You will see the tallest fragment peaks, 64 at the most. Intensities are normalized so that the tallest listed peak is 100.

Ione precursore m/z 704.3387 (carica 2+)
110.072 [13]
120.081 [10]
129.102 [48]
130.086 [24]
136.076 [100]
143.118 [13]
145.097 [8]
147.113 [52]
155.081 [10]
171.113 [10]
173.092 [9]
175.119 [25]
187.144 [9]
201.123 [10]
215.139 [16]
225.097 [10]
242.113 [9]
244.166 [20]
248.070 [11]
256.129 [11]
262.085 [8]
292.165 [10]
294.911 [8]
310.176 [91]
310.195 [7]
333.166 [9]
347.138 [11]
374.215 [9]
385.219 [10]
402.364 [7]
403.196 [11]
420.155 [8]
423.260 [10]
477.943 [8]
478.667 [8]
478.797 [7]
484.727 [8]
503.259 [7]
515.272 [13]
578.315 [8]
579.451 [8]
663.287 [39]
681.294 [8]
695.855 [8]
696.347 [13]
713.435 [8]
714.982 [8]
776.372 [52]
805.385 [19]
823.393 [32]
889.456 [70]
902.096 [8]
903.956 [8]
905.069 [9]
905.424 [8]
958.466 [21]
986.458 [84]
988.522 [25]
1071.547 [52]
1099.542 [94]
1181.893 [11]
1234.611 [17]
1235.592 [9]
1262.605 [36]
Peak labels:
175.119,y1
374.215,y3
503.259,y4
663.287,y5
776.372,y6
889.456,y7
988.522,y8
1235.592,y10
173.092,b2
420.155,b4
905.424,b8
155.081,b2-H2O
242.113,b3-H2O
145.097,a2
347.138,internal SC[Carbamidomethyl]V
Candidates: {"ATSC[Carbamidomethyl]VLIC[Carbamidomethyl]EAQR": "very strong, 99%"}
Molecular formula: C56H98N18O20S2
Calculated mass: 1406.6646 Da
Matched intensity: 23%
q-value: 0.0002
Protein match: H/ACA ribonucleoprotein complex subunit 2 (A0A0F7SVB3)
Position in protein: 182-193
Order not fixed by the main ion series: A1-T2, S3-C4, A10-Q11
Likely also present: RVETYSSYIYK [z=2] - y1 147.113, y2 310.176, b3 385.219, y3 423.260, b7 823.393, b8 986.458, b9 1099.542, b10 1262.605

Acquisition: Species sampled: Phaffia rhodozyma. Digestion was done with trypsin. Instrument: Q Exactive HF-X; fragmentation: HCD.